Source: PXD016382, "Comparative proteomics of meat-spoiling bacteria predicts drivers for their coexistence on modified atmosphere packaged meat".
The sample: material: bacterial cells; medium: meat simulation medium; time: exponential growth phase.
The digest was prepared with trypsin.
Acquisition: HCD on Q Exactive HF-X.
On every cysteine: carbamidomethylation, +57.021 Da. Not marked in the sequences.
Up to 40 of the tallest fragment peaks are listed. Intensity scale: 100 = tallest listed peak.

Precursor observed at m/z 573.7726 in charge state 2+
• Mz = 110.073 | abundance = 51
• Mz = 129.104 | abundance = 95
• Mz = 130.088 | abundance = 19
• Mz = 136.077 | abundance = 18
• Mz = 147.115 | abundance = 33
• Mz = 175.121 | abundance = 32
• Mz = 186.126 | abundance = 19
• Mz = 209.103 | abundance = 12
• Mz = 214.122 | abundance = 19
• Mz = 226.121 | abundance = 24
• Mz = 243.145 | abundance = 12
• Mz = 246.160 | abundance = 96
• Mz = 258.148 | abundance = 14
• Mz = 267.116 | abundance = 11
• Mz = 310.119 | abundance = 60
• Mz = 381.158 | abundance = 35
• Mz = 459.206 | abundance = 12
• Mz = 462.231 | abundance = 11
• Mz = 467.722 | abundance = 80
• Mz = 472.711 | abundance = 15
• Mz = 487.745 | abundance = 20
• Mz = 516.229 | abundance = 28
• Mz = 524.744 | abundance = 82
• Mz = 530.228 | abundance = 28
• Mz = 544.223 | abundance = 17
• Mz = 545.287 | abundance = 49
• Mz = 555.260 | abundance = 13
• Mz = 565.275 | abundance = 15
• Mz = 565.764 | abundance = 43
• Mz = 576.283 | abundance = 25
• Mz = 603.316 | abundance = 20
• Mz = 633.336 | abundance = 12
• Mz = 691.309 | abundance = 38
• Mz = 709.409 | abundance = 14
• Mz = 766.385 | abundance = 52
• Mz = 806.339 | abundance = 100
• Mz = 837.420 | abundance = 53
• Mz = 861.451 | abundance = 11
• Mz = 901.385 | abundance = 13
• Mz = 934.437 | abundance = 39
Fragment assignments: 175.121 (y1), 246.160 (y2), 603.316 (y5), 766.385 (y6), 837.420 (y7), 487.745 (y8^2+), 310.119 (b3), 381.158 (b4), 544.223 (b5), 901.385 (b8), 516.229 (a5), 110.073 (Imm-H), 136.077 (Imm-Y)
ID: DGHAYIEDAR - 0.99
Formula: C48H71N15O18; Monoisotopic mass: 1145.5102 Da; Explained intensity: 37%; Cleavages seen: 6 of 9; From protein: UDP-N-acetylmuramoyl-tripeptide--D-alanyl-D-alanine ligase (murF, A0A2X0PWY2); Position in protein: 49-58; Observed mass: 1145.531 Da